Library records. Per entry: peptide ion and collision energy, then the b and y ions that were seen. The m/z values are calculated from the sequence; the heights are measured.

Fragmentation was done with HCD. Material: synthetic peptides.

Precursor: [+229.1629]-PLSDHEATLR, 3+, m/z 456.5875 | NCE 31
642.3660 Th / 1000 = b4
589.3304 Th / 570 = y5
460.2878 Th / 530 = y4
175.1190 Th / 230 = y1
390.2161 Th / 230 = b5++
454.7374 Th / 170 = b6++
363.6983 Th / 160 = y6++
389.2507 Th / 90 = y3
726.3893 Th / 70 = y6
490.2560 Th / 60 = b7++
527.3391 Th / 60 = b3
779.4249 Th / 50 = b5
928.4483 Th / 50 = y8
440.3070 Th / 40 = b2
1041.5323 Th / 40 = y9
540.7798 Th / 20 = b8++

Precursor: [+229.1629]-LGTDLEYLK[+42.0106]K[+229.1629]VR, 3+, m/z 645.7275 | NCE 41
616.3503 Th / 1000 = b4
858.4770 Th / 490 = b6
175.1190 Th / 480 = y1
660.4161 Th / 420 = y8++
539.3527 Th / 300 = y6++
729.4344 Th / 300 = b5
796.9641 Th / 300 = y11++
343.2543 Th / 220 = b1
801.5508 Th / 160 = y4
881.0317 Th / 160 = b11++
1021.5403 Th / 150 = b7
831.4976 Th / 140 = b10++
400.2757 Th / 120 = b2
1077.6982 Th / 120 = y6
914.6348 Th / 110 = y5
1206.7407 Th / 100 = y7
501.3234 Th / 80 = b3
401.2790 Th / 70 = y4++
631.4453 Th / 70 = y3
274.1874 Th / 60 = y2
1134.6244 Th / 60 = b8
717.9295 Th / 50 = y9++
1319.8248 Th / 50 = y8
1434.8518 Th / 50 = y9
457.8211 Th / 40 = y5++
603.8740 Th / 40 = y7++
768.4534 Th / 40 = y10++
1592.9209 Th / 30 = y11

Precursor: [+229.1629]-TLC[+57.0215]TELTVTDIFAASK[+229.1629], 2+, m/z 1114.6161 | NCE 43
331.2179 Th / 1000 = b1
834.4229 Th / 740 = b5
463.3078 Th / 540 = y2
376.2757 Th / 490 = y1
444.3019 Th / 420 = b2
534.3448 Th / 410 = y3
947.5070 Th / 300 = b6
705.3802 Th / 280 = b4
1363.6976 Th / 260 = b10
604.3326 Th / 250 = b3
752.4504 Th / 250 = y5
605.3820 Th / 230 = y4
1048.5546 Th / 210 = b7
865.5345 Th / 180 = y6

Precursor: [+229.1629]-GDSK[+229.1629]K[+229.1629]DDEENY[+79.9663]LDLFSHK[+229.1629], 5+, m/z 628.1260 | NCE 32
759.7012 Th / 1000 = b13+++
376.2757 Th / 560 = y1
600.3667 Th / 420 = y3
257.1710 Th / 360 = y2++
513.3347 Th / 280 = y2
683.6642 Th / 270 = b11+++
300.6870 Th / 260 = y3++
478.6116 Th / 250 = b7+++
602.6544 Th / 230 = b10+++
430.7632 Th / 170 = y5++
440.2693 Th / 140 = b6+++
374.2212 Th / 130 = y4++
564.6400 Th / 110 = b9+++
721.3589 Th / 110 = b12+++
747.4351 Th / 100 = y4
402.2186 Th / 90 = b2
797.3959 Th / 80 = b14+++
717.4138 Th / 70 = b7++
521.6258 Th / 50 = b8+++
1139.0482 Th / 50 = b13++
659.9003 Th / 40 = b6++
975.5461 Th / 30 = y6
1024.9927 Th / 30 = b11++
423.7579 Th / 20 = b4++
723.3550 Th / 20 = y9++
852.3976 Th / 20 = y11++

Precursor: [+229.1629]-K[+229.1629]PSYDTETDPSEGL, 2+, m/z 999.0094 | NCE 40
587.4281 Th / 1000 = b1
748.3877 Th / 660 = b9++
640.3503 Th / 330 = b7++
502.2508 Th / 190 = y5
1049.6031 Th / 180 = b5
189.1234 Th / 120 = y2
132.1019 Th / 110 = y1
690.8742 Th / 90 = b8++
1495.7681 Th / 90 = b9
1279.6935 Th / 60 = b7
405.1980 Th / 50 = y4
318.1660 Th / 30 = y3
771.5129 Th / 30 = b3
934.5762 Th / 30 = b4
1150.6509 Th / 30 = b6
796.9141 Th / 20 = b10++
684.4809 Th / 10 = b2
1380.7411 Th / 10 = b8

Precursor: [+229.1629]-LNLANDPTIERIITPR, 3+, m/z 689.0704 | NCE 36
598.3615 Th / 1000 = y10++
870.4882 Th / 230 = b6
343.2543 Th / 60 = b1
457.2972 Th / 60 = b2
570.3813 Th / 60 = b3
175.1190 Th / 50 = y1
378.2480 Th / 50 = y6++
272.1717 Th / 40 = y2
641.4184 Th / 40 = b4
373.2194 Th / 20 = y3
486.3035 Th / 20 = y4
755.4613 Th / 20 = b5
861.9785 Th / 20 = y15++
733.9119 Th / 10 = b11++

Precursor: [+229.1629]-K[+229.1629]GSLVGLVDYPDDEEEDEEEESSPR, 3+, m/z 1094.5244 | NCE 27
664.4211 Th / 1000 = b9++
745.9528 Th / 790 = b10++
896.3374 Th / 380 = y15++
606.9077 Th / 360 = b8++
557.3734 Th / 260 = b7++
909.5061 Th / 160 = b13++
977.8691 Th / 140 = y16++
472.3207 Th / 90 = b5++
851.9926 Th / 90 = b12++
446.2358 Th / 80 = y4
1490.8983 Th / 80 = b10
1791.6675 Th / 80 = y15
500.8314 Th / 70 = b6++
1038.5487 Th / 70 = b15++
1327.8350 Th / 70 = b9
962.4061 Th / 60 = y8
943.6341 Th / 50 = b5
974.0274 Th / 50 = b14++
1077.4331 Th / 50 = y9
1103.0699 Th / 50 = b16++
1206.4757 Th / 50 = y10
1212.8080 Th / 50 = b8
272.1717 Th / 40 = y2
359.2037 Th / 40 = y3
422.7865 Th / 40 = b4++
575.2784 Th / 40 = y5
704.3210 Th / 40 = y6
833.3635 Th / 40 = y7
1113.7396 Th / 40 = b7
1160.5835 Th / 40 = b17++
794.4792 Th / 30 = b11++

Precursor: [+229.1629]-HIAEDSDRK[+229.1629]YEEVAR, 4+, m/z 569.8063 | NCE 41
175.1190 Th / 1000 = y1
367.2291 Th / 1000 = b1
494.6018 Th / 760 = y10+++
427.2488 Th / 390 = y8+++
795.4199 Th / 370 = b5
345.2245 Th / 360 = y3
480.3132 Th / 360 = b2
955.4945 Th / 260 = y14++
562.3191 Th / 250 = y7++
644.6669 Th / 240 = b12+++
898.9525 Th / 240 = y13++
474.2671 Th / 200 = y4
640.3696 Th / 200 = y8++
532.9442 Th / 190 = y11+++
766.3730 Th / 190 = y6
551.3503 Th / 180 = b3
677.6898 Th / 160 = b13+++
680.3929 Th / 140 = b4
701.3688 Th / 140 = b14+++
741.3991 Th / 140 = y10++
184.1182 Th / 120 = b1++
240.6602 Th / 110 = b2++
603.3097 Th / 110 = y5
637.3321 Th / 110 = y14+++
997.4788 Th / 100 = b7
246.1561 Th / 90 = y2
599.6374 Th / 80 = y13+++
863.4339 Th / 70 = y12++
577.2936 Th / 60 = b8++
798.9126 Th / 60 = y11++
398.2136 Th / 40 = b5++

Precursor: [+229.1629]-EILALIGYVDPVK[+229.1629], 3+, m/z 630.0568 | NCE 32
572.3969 Th / 1000 = y3
769.5021 Th / 620 = b5
939.6076 Th / 570 = b7
687.4238 Th / 480 = y4
286.7021 Th / 350 = y3++
656.4180 Th / 350 = b4
376.2757 Th / 230 = y1
882.5862 Th / 200 = b6
475.3441 Th / 110 = y2
786.4922 Th / 110 = y5
1102.6710 Th / 110 = b8
585.3809 Th / 70 = b3
1006.5771 Th / 70 = y7
344.2156 Th / 60 = y4++
1316.7664 Th / 50 = b10
472.2969 Th / 30 = b2
949.5556 Th / 30 = y6
1201.7394 Th / 20 = b9
359.2128 Th / 10 = b1

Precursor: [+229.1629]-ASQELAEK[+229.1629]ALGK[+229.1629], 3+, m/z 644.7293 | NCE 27
644.4236 Th / 1000 = y8++
487.8418 Th / 30 = y5++
433.2972 Th / 20 = y2
301.2073 Th / 10 = b1
546.3813 Th / 10 = y3
552.3631 Th / 10 = y6++
658.3847 Th / 10 = b8++
693.9033 Th / 10 = b9++
750.4453 Th / 10 = b10++

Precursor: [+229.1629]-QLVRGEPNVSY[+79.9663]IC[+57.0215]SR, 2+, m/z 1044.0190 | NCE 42
358.2288 Th / 1000 = b1
471.3128 Th / 620 = b2
175.1190 Th / 450 = y1
570.3813 Th / 380 = b3
655.3749 Th / 310 = b10++
262.1510 Th / 230 = y2
562.3247 Th / 230 = b8++
912.5464 Th / 220 = b6
422.1816 Th / 180 = y3
611.8589 Th / 140 = b9++
726.4824 Th / 130 = b4
1175.4915 Th / 120 = y9
535.2657 Th / 90 = y4
1123.6421 Th / 80 = b8
865.3274 Th / 70 = y6
783.5038 Th / 50 = b5
776.8898 Th / 40 = b11++
778.2953 Th / 40 = y5
964.3958 Th / 40 = y7
1009.5992 Th / 30 = b7
505.3032 Th / 20 = b7++
1222.7106 Th / 20 = b9
1309.7426 Th / 20 = b10

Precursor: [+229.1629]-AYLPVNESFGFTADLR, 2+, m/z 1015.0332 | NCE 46
301.2073 Th / 1000 = b1
288.2030 Th / 850 = y2
464.2707 Th / 530 = b2
175.1190 Th / 360 = y1
577.3547 Th / 180 = b3
403.2299 Th / 20 = y3
773.4759 Th / 20 = b5
474.2671 Th / 10 = y4
674.4075 Th / 10 = b4
1013.5051 Th / 10 = y9

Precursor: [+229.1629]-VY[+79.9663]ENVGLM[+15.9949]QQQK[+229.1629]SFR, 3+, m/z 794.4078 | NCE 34
175.1190 Th / 1000 = y1
815.3538 Th / 820 = b4
329.2386 Th / 770 = b1
971.4437 Th / 530 = b6
575.8301 Th / 480 = y7++
734.4006 Th / 460 = y10++
701.3109 Th / 440 = b3
409.2194 Th / 420 = y3
914.4222 Th / 420 = b5
1084.5277 Th / 280 = b7
322.1874 Th / 240 = y2
572.2683 Th / 230 = b2
783.9348 Th / 230 = y11++
1104.0522 Th / 220 = b14++
383.7423 Th / 200 = y4++
649.3478 Th / 200 = y8++
511.8009 Th / 180 = y6++
840.9563 Th / 180 = y12++
1022.5944 Th / 180 = y6
447.7716 Th / 160 = y5++
766.4773 Th / 140 = y4
1026.9924 Th / 120 = y14++
705.8899 Th / 110 = y9++
894.5359 Th / 100 = y5

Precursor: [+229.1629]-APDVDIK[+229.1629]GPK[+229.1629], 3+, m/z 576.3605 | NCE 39
500.8496 Th / 1000 = y5++
301.2073 Th / 740 = b1
713.9371 Th / 450 = y9++
530.3500 Th / 370 = y3
513.2870 Th / 330 = b3
727.3824 Th / 330 = b5
607.8973 Th / 320 = y7++
473.3285 Th / 170 = y2
444.3076 Th / 140 = y4++
599.3658 Th / 110 = b7++
376.2757 Th / 90 = y1
558.3631 Th / 80 = y6++
627.8765 Th / 50 = b8++
612.3555 Th / 30 = b4
665.4108 Th / 30 = y8++
840.4664 Th / 30 = b6
887.6078 Th / 30 = y4
398.2601 Th / 20 = b2
1115.7189 Th / 10 = y6